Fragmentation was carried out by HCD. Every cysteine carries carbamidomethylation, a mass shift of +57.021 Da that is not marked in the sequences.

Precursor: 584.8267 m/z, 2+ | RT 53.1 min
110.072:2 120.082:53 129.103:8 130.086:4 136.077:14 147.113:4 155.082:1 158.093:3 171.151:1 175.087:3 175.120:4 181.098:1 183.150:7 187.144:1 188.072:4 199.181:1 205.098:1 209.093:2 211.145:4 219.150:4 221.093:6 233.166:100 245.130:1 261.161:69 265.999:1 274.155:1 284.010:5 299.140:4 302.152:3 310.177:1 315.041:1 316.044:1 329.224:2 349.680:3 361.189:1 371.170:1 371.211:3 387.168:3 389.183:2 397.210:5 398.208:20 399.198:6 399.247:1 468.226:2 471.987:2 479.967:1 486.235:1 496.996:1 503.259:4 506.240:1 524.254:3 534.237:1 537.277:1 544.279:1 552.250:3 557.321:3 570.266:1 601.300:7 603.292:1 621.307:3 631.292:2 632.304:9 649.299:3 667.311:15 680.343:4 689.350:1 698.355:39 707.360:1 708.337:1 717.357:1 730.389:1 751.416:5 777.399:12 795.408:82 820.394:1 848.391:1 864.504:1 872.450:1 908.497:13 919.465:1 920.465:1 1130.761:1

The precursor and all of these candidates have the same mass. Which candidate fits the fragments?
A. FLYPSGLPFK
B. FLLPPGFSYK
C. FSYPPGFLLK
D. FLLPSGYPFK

B. Match counts for b and y ions: 3 for A, 11 for B, 2 for C and 7 for D.

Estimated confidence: 99%
Peaks accounted for:
120.08 → imm F
129.10 → y1-H2O
130.09 → y1-NH3
136.08 → imm Y
147.11 → y1
155.08 → int(PG)
183.15 → int(LP-CO)
205.10 → int(GF)
211.15 → int(LP)
233.17 → a2
261.16 → b2
302.15 → int(PGF)
310.18 → y2
349.68 → y6²⁺
389.18 → int(PGFS)
397.21 → y3
398.21 → y7²⁺
486.24 → int(PPGFS)
544.28 → y4
552.25 → int(PGFSY)
601.30 → y5
649.30 → int(PPGFSY)
680.34 → y6-H2O
698.36 → y6
777.40 → y7-H2O
795.41 → y7
908.50 → y8